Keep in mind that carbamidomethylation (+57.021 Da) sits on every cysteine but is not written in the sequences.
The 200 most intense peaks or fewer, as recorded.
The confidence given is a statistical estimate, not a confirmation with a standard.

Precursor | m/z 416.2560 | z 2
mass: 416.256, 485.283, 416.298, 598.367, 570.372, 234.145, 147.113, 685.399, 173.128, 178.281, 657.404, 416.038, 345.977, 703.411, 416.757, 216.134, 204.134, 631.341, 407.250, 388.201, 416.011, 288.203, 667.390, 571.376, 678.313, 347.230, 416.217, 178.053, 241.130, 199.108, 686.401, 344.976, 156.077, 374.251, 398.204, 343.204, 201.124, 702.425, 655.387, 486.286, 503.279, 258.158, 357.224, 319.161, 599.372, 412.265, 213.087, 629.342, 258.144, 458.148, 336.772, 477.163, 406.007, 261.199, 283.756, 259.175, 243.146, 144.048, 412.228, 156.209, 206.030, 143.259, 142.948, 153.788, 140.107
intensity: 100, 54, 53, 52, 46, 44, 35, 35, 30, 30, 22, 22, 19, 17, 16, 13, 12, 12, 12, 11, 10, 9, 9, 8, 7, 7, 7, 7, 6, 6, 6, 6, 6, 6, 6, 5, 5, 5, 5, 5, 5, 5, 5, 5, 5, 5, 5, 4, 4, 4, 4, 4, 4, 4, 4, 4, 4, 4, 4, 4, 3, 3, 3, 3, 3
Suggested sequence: TRVQLSK (prob. 85%)
Formula: C35H66N12O11 | Matched intensity: 61% | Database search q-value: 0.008 | Precursor neutral mass: 830.497 Da | Stretches of unproven order: T1-R2
Ions assigned: 147.11: y1, 234.15: y2, 347.23: y3, 258.16: b2, 357.22: b3, 485.28: b4, 243.15: b4++, 598.37: b5, 685.40: b6, 343.20: b6++, 216.13: y2-H2O, 241.13: b2-NH3, 667.39: b6-H2O, 570.37: a5, 657.40: a6, 407.25: precursor-H2O++, 416.26: precursor++, 173.13: int. LS-CO, 201.12: int. LS, 416.76: precursor++ M+1, 486.29: b4 M+1, 571.38: a5 M+1, 599.37: b5 M+1, 686.40: b6 M+1

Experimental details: Organisms in this study: Homo sapiens and Mus musculus. Recorded for this sample: genotype: JMJD5 catalytically dead mutant. The digest was prepared with trypsin. Instrument used: Orbitrap Fusion Lumos. Fragmentation used: HCD.